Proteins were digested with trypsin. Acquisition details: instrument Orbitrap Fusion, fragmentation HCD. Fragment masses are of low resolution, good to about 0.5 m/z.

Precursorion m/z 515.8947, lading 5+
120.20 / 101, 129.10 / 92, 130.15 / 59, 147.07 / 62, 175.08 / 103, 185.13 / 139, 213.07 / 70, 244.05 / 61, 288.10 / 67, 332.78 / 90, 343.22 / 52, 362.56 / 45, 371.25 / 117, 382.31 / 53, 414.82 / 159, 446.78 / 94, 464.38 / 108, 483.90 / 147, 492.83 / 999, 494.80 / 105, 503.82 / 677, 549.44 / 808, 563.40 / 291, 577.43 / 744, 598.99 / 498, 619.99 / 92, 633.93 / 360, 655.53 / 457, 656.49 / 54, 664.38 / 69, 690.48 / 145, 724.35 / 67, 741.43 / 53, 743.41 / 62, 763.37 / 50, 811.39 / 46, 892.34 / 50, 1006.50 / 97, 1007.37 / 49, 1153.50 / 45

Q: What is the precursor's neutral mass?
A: By the relation M = (m/z − 1.00728) × 5, M is 2574.437 Da.

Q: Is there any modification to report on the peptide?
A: No modification to report.

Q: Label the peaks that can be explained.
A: 175.08 -> y1; 741.43 -> y6; 371.25 -> y6(2+); 414.82 -> y7(2+); 464.38 -> y8(2+); 492.83 -> y9(2+); 549.44 -> y10(2+); 598.99 -> y11(2+); 655.53 -> y12(2+); 664.38 -> b5; 332.78 -> b5(2+); 763.37 -> b6; 382.31 -> b6(2+); 892.34 -> b7; 446.78 -> b7(2+); 1006.50 -> b8; 503.82 -> b8(2+); 1153.50 -> b9; 577.43 -> b9(2+); 633.93 -> b10(2+); 690.48 -> b11(2+); 724.35 -> y6-NH3; 811.39 -> y7-NH3; 494.80 -> b8-H2O(2+); 120.20 -> imm(F); 1007.37 -> b8 M+1

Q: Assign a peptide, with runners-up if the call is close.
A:
  ERHQIVENFLLVLGVSPEIARR, almost certain